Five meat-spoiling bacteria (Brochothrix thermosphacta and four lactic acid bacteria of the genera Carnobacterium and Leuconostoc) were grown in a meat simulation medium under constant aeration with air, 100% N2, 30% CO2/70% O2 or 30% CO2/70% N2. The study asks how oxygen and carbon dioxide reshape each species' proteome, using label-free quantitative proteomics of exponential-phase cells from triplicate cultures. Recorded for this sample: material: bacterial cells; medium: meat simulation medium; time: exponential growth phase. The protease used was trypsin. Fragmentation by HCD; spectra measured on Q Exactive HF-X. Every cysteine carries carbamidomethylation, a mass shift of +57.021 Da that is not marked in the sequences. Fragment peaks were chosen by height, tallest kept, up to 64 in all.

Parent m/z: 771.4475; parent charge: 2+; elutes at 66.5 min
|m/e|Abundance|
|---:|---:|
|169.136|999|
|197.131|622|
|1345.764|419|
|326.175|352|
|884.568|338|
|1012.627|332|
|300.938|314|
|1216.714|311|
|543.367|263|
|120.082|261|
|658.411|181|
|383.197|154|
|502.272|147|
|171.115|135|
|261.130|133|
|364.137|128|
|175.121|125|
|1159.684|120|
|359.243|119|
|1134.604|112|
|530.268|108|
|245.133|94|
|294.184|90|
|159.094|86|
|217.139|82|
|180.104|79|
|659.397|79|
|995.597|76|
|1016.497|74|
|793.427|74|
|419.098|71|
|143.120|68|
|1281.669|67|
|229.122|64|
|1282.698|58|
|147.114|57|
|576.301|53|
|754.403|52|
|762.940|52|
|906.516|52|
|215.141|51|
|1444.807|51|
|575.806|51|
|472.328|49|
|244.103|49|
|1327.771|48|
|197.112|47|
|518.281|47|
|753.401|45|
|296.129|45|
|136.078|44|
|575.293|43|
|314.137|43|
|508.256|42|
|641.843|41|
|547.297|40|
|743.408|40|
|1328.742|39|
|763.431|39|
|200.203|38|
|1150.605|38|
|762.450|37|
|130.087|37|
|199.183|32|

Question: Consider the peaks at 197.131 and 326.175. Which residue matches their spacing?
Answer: The residue mass of glutamate (E) is 129.043, which matches the gap of 129.044.

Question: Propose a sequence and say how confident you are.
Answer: PVEGFQLLDALALR 99%

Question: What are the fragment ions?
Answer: 120.082 -> immonium F | 169.136 -> a2 | 175.121 -> y1 | 197.131 -> b2 | 229.122 -> VE internal | 326.175 -> b3 | 359.243 -> y3 | 383.197 -> b4 | 472.328 -> y4 | 502.272 -> a5 | 530.268 -> b5 | 543.367 -> y5 | 753.401 -> b7-H2O | 762.940 -> prec-NH3^2+ | 884.568 -> y8 | 995.597 -> y9-NH3 | 1012.627 -> y9 | 1216.714 -> y11 | 1328.742 -> y12-NH3 | 1345.764 -> y12